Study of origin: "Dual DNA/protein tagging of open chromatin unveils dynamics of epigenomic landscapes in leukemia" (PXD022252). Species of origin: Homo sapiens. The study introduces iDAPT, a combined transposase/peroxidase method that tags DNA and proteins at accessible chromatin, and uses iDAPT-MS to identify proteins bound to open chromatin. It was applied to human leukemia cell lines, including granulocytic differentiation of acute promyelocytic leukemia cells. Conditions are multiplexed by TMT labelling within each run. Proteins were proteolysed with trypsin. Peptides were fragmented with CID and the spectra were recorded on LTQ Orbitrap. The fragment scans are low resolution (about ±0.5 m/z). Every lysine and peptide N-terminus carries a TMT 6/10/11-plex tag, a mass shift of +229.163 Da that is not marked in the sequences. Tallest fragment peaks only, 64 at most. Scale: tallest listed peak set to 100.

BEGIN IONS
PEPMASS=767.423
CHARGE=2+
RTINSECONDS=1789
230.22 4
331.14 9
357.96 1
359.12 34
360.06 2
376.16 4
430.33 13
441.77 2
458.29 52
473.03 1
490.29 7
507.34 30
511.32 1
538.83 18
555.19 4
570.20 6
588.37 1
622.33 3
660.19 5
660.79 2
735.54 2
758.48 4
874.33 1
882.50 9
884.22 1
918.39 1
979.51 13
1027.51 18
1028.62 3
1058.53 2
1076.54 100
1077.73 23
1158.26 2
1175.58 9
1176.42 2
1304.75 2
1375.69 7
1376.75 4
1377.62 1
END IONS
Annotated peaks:
mz,ion
331.14,a(1)
359.12,b(1)
360.06,b(1) isotope
376.16,y(1)
430.33,a(2)
441.77,y(5)++
458.29,b(2)
507.34,y(2)
538.83,y(7)++
555.19,b(3)
622.33,y(3)
758.48,p-H2O++
882.50,y(5)
979.51,y(6)
1027.51,b(7)
1028.62,b(7) isotope
1058.53,y(7)-H2O
1076.54,y(7)
1077.73,y(7) isotope
1175.58,y(8)
1176.42,y(8) isotope
Candidate: EVPPPYDMK - 99%
Mods: only the fixed ones | Intensity explained: 88% | Bond coverage: 7 of 8 | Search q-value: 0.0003 | Species: Homo sapiens | Observed mass: 1532.831 Da | Order taken from the database: P5-Y6